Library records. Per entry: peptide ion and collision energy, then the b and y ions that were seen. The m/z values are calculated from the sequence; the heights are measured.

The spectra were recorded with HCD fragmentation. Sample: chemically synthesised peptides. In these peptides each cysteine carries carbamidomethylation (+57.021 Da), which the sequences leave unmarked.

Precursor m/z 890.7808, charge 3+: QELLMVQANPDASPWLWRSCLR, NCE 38
[175.119, 29.4] (y1)
[258.108, 40.7] (b2)
[371.193, 37.7] (b3)
[484.277, 5.2] (b4)
[535.266, 9.5] (y4)
[637.335, 13.6] (y9²⁺)
[680.851, 13.0] (y10²⁺)
[716.369, 100.0] (y11²⁺)
[773.883, 5.3] (y12²⁺)
[822.409, 39.5] (y13²⁺)
[879.431, 14.6] (y14²⁺)
[914.949, 24.5] (y15²⁺)
[978.979, 26.1] (y16²⁺)
[1028.513, 32.3] (y17²⁺)
[1094.033, 24.0] (y18²⁺)
[1150.575, 14.0] (y19²⁺)
[1207.117, 9.6] (y20²⁺)
[1360.694, 13.1] (y10)

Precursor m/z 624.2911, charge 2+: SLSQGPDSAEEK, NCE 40
[147.113, 41.1] (y1)
[201.123, 71.4] (b2)
[276.155, 19.1] (y2)
[288.155, 9.3] (b3)
[388.177, 15.4] (y7²⁺)
[405.198, 14.1] (y3)
[473.235, 4.6] (b5)
[476.235, 23.2] (y4)
[563.267, 42.6] (y5)
[678.294, 9.5] (y6)
[772.347, 3.9] (b8)
[775.347, 38.1] (y7)
[832.368, 100.0] (y8)
[960.427, 5.8] (y9)
[1047.459, 29.5] (y10)

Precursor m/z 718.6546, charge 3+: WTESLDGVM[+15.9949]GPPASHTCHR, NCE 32
[175.119, 41.0] (y1)
[288.134, 35.8] (b2)
[312.178, 7.7] (y2)
[399.177, 25.8] (y6²⁺)
[417.177, 7.2] (b3)
[472.209, 20.8] (y3)
[483.222, 5.2] (y8²⁺)
[504.209, 6.3] (b4)
[531.749, 59.0] (y9²⁺)
[560.259, 69.5] (y10²⁺)
[573.256, 29.6] (y4)
[617.293, 6.4] (b5)
[633.777, 81.2] (y11²⁺)
[683.311, 20.8] (y12²⁺)
[710.315, 49.2] (y5)
[711.822, 100.0] (y13²⁺)
[769.335, 81.0] (y14²⁺)
[797.347, 32.4] (y6)
[825.877, 30.9] (y15²⁺)
[869.393, 68.0] (y16²⁺)
[933.915, 74.1] (y17²⁺)
[965.437, 45.8] (y8)
[984.439, 47.8] (y18²⁺)
[1062.490, 37.3] (y9)
[1119.511, 57.1] (y10)

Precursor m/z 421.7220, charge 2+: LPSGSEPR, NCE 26
[175.119, 0.5] (y1)
[211.144, 5.9] (b2)
[244.627, 0.1] (y4²⁺)
[272.172, 15.4] (y2)
[273.138, 0.1] (y5²⁺)
[298.176, 0.9] (b3)
[316.654, 0.6] (y6²⁺)
[355.198, 0.3] (b4)
[365.180, 100.0] (y7²⁺)
[401.214, 0.6] (y3)
[442.230, 0.1] (b5)
[488.246, 1.9] (y4)
[545.268, 9.7] (y5)
[571.272, 1.4] (b6)
[632.300, 34.8] (y6)
[729.353, 11.4] (y7)

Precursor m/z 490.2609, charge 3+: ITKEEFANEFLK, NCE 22
[147.113, 5.4] (y1)
[215.139, 6.2] (b2)
[260.197, 1.7] (y2)
[301.163, 1.1] (b5²⁺)
[325.679, 2.9] (y5²⁺)
[343.234, 0.3] (b3)
[361.198, 7.6] (y6²⁺)
[374.697, 5.9] (b6²⁺)
[407.265, 3.9] (y3)
[410.216, 4.7] (b7²⁺)
[434.732, 3.1] (y7²⁺)
[467.237, 1.3] (b8²⁺)
[472.277, 0.5] (b4)
[531.759, 1.8] (b9²⁺)
[536.308, 5.6] (y4)
[601.319, 4.4] (b5)
[605.293, 2.2] (b10²⁺)
[627.822, 26.2] (y10²⁺)
[650.351, 24.4] (y5)
[661.835, 0.8] (b11²⁺)
[678.346, 100.0] (y11²⁺)
[721.388, 14.3] (y6)
[748.388, 5.3] (b6)
[819.425, 2.1] (b7)
[868.456, 3.0] (y7)
[933.468, 0.4] (b8)
[997.499, 0.9] (y8)
[1062.510, 0.6] (b9)
[1126.542, 3.6] (y9)
[1209.579, 0.9] (b10)